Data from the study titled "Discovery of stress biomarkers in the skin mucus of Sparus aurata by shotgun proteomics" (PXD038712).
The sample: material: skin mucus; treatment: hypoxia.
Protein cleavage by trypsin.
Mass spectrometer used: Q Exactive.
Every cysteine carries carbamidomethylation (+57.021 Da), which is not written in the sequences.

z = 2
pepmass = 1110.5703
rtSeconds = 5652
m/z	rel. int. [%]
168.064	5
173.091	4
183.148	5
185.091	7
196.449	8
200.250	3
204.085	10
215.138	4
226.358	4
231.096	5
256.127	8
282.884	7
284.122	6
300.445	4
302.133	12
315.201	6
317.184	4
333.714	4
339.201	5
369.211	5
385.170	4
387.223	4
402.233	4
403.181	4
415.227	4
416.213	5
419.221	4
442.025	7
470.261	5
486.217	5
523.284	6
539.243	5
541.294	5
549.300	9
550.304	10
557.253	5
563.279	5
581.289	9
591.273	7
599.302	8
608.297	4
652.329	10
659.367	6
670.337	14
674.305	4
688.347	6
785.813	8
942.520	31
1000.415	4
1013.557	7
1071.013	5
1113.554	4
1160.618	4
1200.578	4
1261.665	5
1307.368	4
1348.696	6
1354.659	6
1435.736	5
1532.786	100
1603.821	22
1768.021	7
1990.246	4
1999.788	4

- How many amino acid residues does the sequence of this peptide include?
  Number of residues: 23.

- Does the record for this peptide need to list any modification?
  Modifications to report: none.

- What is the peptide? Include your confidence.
  TTAETLAPSSTFAPSVSVASPAK, 0.99

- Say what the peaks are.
  173.091 = int TA, 185.091 = b2-H2O, 215.138 = int TL, 231.096 = int ET, 256.127 = b3-H2O, 284.122 = int TAE-H2O, 302.133 = int TAE, 315.201 = y3, 369.211 = int LAPS, 385.170 = b4-H2O, 402.233 = y4, 403.181 = b4, 470.261 = int PSVSV, 486.217 = b5-H2O, 541.294 = int PSVSVA, 591.273 = int PSSTFA, 599.302 = b6-H2O, 659.367 = y7, 670.337 = b7-H2O, 688.347 = b7, 942.520 = y10, 1013.557 = y11, 1160.618 = y12, 1261.665 = y13, 1348.696 = y14, 1435.736 = y15, 1532.786 = y16, 1603.821 = y17